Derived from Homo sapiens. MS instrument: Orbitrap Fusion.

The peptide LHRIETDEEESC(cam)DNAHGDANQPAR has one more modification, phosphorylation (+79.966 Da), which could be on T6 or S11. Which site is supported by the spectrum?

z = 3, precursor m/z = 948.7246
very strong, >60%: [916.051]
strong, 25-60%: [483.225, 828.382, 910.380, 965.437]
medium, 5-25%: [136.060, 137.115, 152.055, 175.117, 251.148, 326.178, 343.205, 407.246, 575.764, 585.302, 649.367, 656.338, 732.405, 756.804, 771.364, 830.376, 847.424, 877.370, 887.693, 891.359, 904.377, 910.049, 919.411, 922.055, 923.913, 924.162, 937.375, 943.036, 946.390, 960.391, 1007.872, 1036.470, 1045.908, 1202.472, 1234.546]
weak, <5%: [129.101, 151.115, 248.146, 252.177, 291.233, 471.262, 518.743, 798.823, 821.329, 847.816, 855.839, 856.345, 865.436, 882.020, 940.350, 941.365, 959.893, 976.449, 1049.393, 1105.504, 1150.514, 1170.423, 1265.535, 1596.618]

The modification resides on T6; written in full, LHRIET(ph)DEEESC(cam)DNAHGDANQPAR. y14++ at 756.804, b6 at 830.376 and y18++ at 1007.872 will fit T6 but will not fit S11.

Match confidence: very likely, 95%
Peak assignments:
  175.117 y1
  251.148 b2
  326.178 y3-NH3
  343.205 y3
  407.246 b3
  471.262 y4
  483.225 y9++
  518.743 y10++
  575.764 y11++
  585.302 y5
  649.367 b5
  656.338 y6
  732.405 b6-H3PO4
  756.804 y14++
  771.364 y7
  798.823 b13-H3PO4++
  821.329 y15++
  828.382 y8
  830.376 b6
  847.424 b7-H3PO4
  847.816 b13++
  855.839 b14-H3PO4++
  856.345 b14-H3PO4++ isotope
  891.359 b15-H3PO4++
  916.051 parent-H3PO4+++
  940.350 b15++
  941.365 y17-H2O++
  943.036 parent-NH3+++
  959.893 b16-H3PO4++
  960.391 b16-H3PO4++ isotope
  965.437 y9
  1007.872 y18++
  1036.470 y10
  1045.908 b18-H3PO4++
  1049.393 y19-H3PO4++
  1105.504 b9-H3PO4
  1150.514 y11
  1202.472 b21-H3PO4++
  1234.546 b10-H3PO4
  1265.535 y12
  1596.618 b13-H3PO4